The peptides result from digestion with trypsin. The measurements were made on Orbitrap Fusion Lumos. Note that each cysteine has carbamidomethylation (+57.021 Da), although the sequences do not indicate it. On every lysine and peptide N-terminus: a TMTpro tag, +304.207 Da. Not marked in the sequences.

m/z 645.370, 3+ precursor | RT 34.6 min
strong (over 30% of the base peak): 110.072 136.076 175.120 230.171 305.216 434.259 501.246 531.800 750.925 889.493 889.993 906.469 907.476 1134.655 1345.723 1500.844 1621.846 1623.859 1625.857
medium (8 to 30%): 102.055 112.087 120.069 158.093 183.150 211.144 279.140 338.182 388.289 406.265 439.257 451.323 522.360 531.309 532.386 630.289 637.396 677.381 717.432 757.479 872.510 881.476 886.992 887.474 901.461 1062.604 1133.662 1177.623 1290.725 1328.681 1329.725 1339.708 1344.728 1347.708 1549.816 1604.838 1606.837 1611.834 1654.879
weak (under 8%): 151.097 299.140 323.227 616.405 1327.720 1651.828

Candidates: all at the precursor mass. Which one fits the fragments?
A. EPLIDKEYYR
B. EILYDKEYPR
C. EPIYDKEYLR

(A)
Series b and y, matched ions: 15 for A, 4 for B and 6 for C.

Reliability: 0.99
Identified fragments:
imm E: 102.055
imm R-NH3: 112.087
imm Y: 136.076
y1-NH3: 158.093
y1: 175.120
intact tag: 305.216
y2: 338.182
a1: 406.265
b1: 434.259
int. PLID: 439.257
y3: 501.246
b2: 531.309
y5²⁺: 531.800
a3: 616.405
y4: 630.289
int. DKE: 677.381
b7²⁺: 717.432
y9²⁺: 750.925
b4: 757.479
b5: 872.510
y5: 1062.604
y6: 1177.623
y7: 1290.725
y9: 1500.844